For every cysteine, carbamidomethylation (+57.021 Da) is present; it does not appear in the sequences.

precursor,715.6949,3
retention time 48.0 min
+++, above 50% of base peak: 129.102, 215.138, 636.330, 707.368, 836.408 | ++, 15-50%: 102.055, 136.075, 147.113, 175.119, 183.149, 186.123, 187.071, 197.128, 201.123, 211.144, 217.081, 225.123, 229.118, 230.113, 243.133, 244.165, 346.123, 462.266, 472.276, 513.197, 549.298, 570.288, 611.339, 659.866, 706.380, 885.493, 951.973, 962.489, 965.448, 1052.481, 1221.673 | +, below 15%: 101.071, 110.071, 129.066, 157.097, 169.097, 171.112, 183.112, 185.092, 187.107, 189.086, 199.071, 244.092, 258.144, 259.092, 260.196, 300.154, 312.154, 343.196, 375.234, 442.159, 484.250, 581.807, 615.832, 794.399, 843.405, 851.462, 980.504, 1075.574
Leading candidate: EIGEGKPTPALSEEASSSSIR (almost certain)
Molecular formula: C89H149N25O36
Calculated monoisotopic mass: 2144.0597 Da
Matched intensity: 59%
Backbone bonds with an ion: 12 of 20
Protein match: MICOS complex subunit MIC60 (IMMT, Q16891)
Position in protein: 175-195
Precursor neutral mass: 2144.063 Da
Stretches of unproven order: E1-I2, E4-A10, S19-I20
Explained peaks:
- 102.055: a1
- 169.097: internal-PA
- 171.112: internal-IG
- 175.119: y1
- 183.112: internal-LS-H2O
- 186.123: internal-GK
- 187.071: internal-GE
- 189.086: internal-SE-CO
- 199.071: internal-SE-H2O
- 201.123: internal-LS
- 215.138: a2
- 217.081: internal-SE
- 225.123: b2-H2O
- 243.133: b2
- 244.092: internal-GEG
- 259.092: internal-EE
- 300.154: b3
- 346.123: internal-SEE
- 375.234: y3
- 462.266: y4
- 549.298: y5
- 581.807: b12-H2O++
- 636.330: y6
- 707.368: y7
- 794.399: b8-H2O
- 836.408: y8
- 951.973: y19++
- 962.489: b10-H2O
- 965.448: y9
- 980.504: b10
- 1052.481: y10
- 1075.574: b11-H2O

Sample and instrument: The sample derives from Homo sapiens. The sample: method: strong cation exchange fractionation; extract: strong cation exchange peptide fraction; fraction: SCX fraction 4. Precursors were fragmented using HCD.